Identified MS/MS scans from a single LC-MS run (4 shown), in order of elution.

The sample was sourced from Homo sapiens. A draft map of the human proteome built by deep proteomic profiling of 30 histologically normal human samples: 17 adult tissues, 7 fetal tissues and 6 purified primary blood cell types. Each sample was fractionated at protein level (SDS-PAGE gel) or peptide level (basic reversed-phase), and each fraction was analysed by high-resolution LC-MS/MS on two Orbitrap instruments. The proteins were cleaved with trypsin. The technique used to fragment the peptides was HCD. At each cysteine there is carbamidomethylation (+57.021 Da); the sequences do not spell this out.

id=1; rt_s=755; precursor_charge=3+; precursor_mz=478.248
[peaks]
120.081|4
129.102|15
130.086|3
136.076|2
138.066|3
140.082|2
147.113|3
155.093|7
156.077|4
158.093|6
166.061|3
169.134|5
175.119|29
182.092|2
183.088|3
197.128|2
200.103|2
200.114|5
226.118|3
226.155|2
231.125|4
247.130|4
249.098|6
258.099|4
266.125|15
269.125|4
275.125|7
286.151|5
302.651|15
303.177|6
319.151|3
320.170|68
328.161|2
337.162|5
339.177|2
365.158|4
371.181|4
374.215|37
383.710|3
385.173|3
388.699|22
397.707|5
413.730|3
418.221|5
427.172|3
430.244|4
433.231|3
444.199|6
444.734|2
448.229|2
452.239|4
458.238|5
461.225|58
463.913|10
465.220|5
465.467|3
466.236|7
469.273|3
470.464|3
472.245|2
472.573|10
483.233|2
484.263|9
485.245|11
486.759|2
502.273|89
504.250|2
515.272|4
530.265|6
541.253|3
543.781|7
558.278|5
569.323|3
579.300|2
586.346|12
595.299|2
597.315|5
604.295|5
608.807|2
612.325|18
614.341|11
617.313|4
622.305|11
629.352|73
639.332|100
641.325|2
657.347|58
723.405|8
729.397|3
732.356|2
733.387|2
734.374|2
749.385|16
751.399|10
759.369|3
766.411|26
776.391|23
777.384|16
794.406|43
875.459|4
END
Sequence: [+43.0058]-RFGGPVHHQAQR, 0.99
Mods: carbamylation on the N-terminus
Cleavages seen: 11 of 11
Ions assigned:
  639.332 y5
  502.273 y4
  629.352 a6
  320.170 y5++
  461.225 b4
  657.347 b6
  794.406 b7
  374.215 y3
  175.119 y1
  766.411 a7
  776.391 y6
  388.699 y6++
  777.384 b7-NH3
  266.125 int. HQ
  622.305 y5-NH3
  485.245 y4-NH3
  472.573 p-NH3+++
  484.263 y4-H2O
  275.125 int. HH
  543.781 y10++
  466.236 b8++
  530.265 b9++
  303.177 y2
  444.199 b4-NH3
  158.093 y1-NH3
  286.151 y2-NH3
  200.114 b1
  337.162 int. HQA
  465.220 int. HQAQ
  397.707 b7++
  558.278 b5
  169.134 int. PV-CO
  617.313 y11++
  515.272 y9++
  247.130 int. HH-CO
  875.459 y7
  120.081 immonium F
  759.369 y6-NH3
  541.253 b5-NH3
  433.231 a4
  197.128 int. PV
  608.807 y11-NH3++
  472.245 p-H2O+++
  200.103 int. QA
  486.759 y8++
  328.161 int. QAQ

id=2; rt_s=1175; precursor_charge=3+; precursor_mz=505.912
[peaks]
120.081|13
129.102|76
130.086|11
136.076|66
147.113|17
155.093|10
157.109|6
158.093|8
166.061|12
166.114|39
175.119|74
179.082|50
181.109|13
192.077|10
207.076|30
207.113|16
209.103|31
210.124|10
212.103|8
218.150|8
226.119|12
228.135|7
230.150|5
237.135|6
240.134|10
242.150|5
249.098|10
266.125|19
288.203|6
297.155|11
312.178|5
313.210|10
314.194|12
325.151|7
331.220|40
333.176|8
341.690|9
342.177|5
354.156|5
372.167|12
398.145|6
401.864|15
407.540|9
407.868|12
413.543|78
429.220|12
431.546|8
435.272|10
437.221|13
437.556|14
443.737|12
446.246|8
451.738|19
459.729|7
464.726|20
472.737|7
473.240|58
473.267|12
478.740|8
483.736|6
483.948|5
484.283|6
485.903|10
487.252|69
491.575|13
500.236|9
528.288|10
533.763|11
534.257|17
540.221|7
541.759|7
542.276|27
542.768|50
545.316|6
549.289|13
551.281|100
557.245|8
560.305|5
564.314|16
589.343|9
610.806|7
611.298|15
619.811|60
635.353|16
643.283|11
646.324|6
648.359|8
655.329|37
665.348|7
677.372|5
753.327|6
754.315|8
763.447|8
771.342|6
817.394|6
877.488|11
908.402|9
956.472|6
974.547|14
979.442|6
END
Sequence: [+43.0058]-YAHQSGFHVDRR, 0.99
Mods: carbamylation on the N-terminus
Cleavages seen: 10 of 11
Ions assigned:
  551.281 y9++
  413.543 y10+++
  175.119 y1
  487.252 y8++
  136.076 immonium Y
  619.811 y10++
  179.082 a1
  542.768 y9-NH3++
  331.220 y2
  166.114 y2++
  655.329 y11++
  209.103 int. AH
  207.076 b1
  542.276 y9-H2O++
  266.125 int. HQ
  611.298 y10-NH3++
  437.556 y11+++ isotope
  437.221 y11+++
  181.109 int. AH-CO
  120.081 immonium F
  443.737 y7++
  314.194 y2-NH3
  429.220 y3-NH3
  313.210 y2-H2O
  528.288 y4-NH3
  341.690 y5++
  500.236 p-NH3+++
  446.246 y3
  478.740 y8-NH3++
  158.093 y1-NH3
  333.176 y5-NH3++
  665.348 y5-NH3
  610.806 y10-H2O++
  646.324 y11-H2O++
  237.135 int. HV
  956.472 y8-NH3
  157.109 y1-H2O
  545.316 y4

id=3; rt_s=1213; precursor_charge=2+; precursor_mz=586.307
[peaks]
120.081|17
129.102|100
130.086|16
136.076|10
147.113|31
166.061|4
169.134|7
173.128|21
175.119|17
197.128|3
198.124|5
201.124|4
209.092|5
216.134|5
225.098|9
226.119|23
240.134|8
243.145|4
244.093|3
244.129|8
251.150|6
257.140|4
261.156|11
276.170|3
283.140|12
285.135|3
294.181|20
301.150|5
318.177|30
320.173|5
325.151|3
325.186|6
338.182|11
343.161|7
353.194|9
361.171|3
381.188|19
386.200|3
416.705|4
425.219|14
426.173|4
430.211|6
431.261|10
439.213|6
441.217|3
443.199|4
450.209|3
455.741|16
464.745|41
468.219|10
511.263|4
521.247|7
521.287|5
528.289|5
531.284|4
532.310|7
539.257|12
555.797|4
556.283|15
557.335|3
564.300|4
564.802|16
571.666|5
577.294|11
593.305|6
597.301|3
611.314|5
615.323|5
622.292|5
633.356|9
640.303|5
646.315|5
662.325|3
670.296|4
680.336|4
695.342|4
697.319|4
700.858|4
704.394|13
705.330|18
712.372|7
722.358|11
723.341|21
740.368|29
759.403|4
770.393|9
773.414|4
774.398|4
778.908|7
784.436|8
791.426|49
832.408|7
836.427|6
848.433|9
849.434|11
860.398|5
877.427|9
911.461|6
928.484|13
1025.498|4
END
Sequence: [+43.0058]-SLHSATTIGNK, 0.99
Mods: carbamylation on the N-terminus
Cleavages seen: 10 of 10
Ions assigned:
  129.102 y1-H2O
  791.426 y8
  464.745 y9++
  147.113 y1
  318.177 y3
  226.119 b2-H2O
  723.341 b7-H2O
  381.188 b3
  455.741 y9-H2O++
  130.086 y1-NH3
  704.394 y7
  928.484 y9
  539.257 b5
  338.182 int. LHS
  261.156 y2
  468.219 b4
  431.261 y4
  633.356 y6
  353.194 a3
  225.098 int. HS
  244.129 b2
  532.310 y5
  521.247 b5-H2O
  911.461 b9
  251.150 int. LH
  836.427 b8-H2O
  640.303 b6
  622.292 b6-H2O
  216.134 a2
  320.173 int. LHS-H2O
  521.287 y10++
  301.150 y3-NH3
  511.263 a5
  774.398 y8-NH3
  1025.498 b10
  773.414 y8-H2O
  243.145 y2-H2O
  450.209 b4-H2O
  361.171 int. SATT

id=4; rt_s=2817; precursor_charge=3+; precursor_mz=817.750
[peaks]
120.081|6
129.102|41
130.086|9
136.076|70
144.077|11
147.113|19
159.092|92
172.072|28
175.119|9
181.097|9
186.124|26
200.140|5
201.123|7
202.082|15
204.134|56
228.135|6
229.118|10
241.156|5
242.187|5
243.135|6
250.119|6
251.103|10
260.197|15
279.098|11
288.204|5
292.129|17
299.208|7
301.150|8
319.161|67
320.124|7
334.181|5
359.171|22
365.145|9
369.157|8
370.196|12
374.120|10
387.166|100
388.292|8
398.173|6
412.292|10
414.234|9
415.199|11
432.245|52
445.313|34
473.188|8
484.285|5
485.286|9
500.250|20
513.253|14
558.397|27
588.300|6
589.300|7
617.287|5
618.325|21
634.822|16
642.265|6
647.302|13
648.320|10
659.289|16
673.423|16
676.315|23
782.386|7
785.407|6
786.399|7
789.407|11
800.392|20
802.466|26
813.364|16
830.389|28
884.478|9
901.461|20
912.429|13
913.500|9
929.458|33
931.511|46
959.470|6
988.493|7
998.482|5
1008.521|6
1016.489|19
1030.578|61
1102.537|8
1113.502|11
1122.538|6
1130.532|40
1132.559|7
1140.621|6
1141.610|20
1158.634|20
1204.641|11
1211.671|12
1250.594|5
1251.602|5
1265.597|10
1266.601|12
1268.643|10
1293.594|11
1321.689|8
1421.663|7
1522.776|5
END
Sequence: [+43.0058]-QQGRYPGVSNYQVEEDIGKLK, 0.99
Mods: carbamylation on the N-terminus
Cleavages seen: 17 of 20
Ions assigned:
  136.076 immonium Y
  1030.578 y9
  931.511 y8
  129.102 y1-H2O
  1130.532 b10
  445.313 y4
  929.458 b8
  830.389 b7
  172.072 b1
  558.397 y5
  802.466 y7
  186.124 int. GK
  676.315 b5
  901.461 a8
  1158.634 y10
  1141.610 y10-NH3
  1016.489 b9
  147.113 y1
  292.129 int. YQ
  813.364 b7-NH3
  673.423 y6
  659.289 b5-NH3
  202.082 int. SN
  260.197 y2
  513.253 b4
  647.302 b11++
  912.429 b8-NH3
  1266.601 a11 isotope
  1113.502 b10-NH3
  144.077 a1
  1293.594 b11
  1265.597 a11
  648.320 a5
  374.120 int. EED
  412.292 int. IGKL
  229.118 int. VE
  913.500 y8-H2O
  414.234 int. DIGK
  365.145 int. SNY
  130.086 y1-NH3
  1321.689 y11
  388.292 y3
  301.150 int. VSN
  473.188 int. VEED
  1102.537 a10
  299.208 int. IGK
  988.493 a9
  1421.663 b12
  201.123 int. VE-CO
  228.135 int. QV
  1140.621 y10-H2O
  200.140 int. QV-CO
  1522.776 y13
  242.187 y2-H2O
  998.482 b9-H2O